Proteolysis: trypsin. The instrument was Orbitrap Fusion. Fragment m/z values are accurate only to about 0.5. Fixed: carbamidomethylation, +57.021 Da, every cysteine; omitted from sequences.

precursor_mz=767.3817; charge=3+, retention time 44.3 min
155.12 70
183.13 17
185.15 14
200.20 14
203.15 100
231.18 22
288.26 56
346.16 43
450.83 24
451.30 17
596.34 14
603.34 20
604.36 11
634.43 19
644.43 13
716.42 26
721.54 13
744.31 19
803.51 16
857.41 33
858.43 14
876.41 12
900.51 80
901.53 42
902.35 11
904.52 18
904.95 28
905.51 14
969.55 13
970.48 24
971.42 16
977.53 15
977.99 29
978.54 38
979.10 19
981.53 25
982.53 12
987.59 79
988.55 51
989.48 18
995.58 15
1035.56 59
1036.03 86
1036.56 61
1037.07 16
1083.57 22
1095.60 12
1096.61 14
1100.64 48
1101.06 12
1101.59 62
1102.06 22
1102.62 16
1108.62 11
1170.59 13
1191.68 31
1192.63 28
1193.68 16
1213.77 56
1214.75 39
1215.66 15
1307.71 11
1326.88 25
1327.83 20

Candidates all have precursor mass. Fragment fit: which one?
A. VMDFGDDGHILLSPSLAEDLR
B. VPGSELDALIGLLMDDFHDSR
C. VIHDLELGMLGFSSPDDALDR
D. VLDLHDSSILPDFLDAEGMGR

A
Ion types: b and y; matched: 17 for A, 2 for B, 1 for C and 5 for D.

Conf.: 99%
Fragment ions: a2 (203.15) | y8 (900.51) | y9 (987.59) | y19++ (1035.56) | y2 (288.26) | y11 (1213.77) | y9 isotope (988.55) | y10 (1100.64) | b3 (346.16) | y8 isotope (901.53) | y11 isotope (1214.75) | y18++ (977.99) | y17++ (904.95) | y6 (716.42) | y12 (1326.88) | y8++ (450.83) | b2 (231.18) | y10-NH3 (1083.57) | y5 (603.34) | y12 isotope (1327.83) | y7 (803.51) | y20++ (1101.06)